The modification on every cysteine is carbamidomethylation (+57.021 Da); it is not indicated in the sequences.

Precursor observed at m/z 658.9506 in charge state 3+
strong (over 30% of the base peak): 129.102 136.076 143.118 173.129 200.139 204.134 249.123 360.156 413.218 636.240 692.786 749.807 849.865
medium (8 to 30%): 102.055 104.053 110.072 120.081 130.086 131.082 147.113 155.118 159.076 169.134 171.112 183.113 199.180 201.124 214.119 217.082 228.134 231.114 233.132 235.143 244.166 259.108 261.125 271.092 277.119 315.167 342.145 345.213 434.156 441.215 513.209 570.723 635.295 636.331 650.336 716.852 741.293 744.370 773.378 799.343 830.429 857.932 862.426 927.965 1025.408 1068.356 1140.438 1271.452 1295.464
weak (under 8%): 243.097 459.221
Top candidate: EFTVNIMDTCERCN[Deamidated]GK
Confidence in the match: almost certain, 99%
Other candidates: none in contention
PTMs: deamidation on N14
Molecular formula: C79H127N23O30S3
Share of listed intensity explained: 63%
Bond coverage: 10 of 15
Species: Homo sapiens
Neutral mass: 1973.830 Da
Assignments:
  147.11 y1
  204.13 y2
  635.30 y5
  1025.41 y8
  513.21 y8^2+
  1140.44 y9
  570.72 y9^2+
  636.24 y10^2+
  692.79 y11^2+
  749.81 y12^2+
  799.34 y13^2+
  849.87 y14^2+
  277.12 b2
  129.10 y1-H2O
  130.09 y1-NH3
  741.29 y12-NH3^2+
  259.11 b2-H2O
  360.16 b3-H2O
  459.22 b4-H2O
  102.06 a1
  249.12 a2
  173.13 internal-TV-CO
  183.11 internal-TV-H2O
  200.14 internal-NI-CO
  201.12 internal-TV
  214.12 internal-VN
  217.08 internal-DT
  228.13 internal-NI
  315.17 internal-TVN
  104.05 imm M
  120.08 imm F

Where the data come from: Derived from Homo sapiens. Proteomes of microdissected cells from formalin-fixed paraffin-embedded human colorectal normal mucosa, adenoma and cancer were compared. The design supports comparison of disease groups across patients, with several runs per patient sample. Sample conditions: material: colorectal tissue, microdissected cells (FFPE); clinical group: adenoma. The sample was digested using trypsin. Acquired with HCD fragmentation.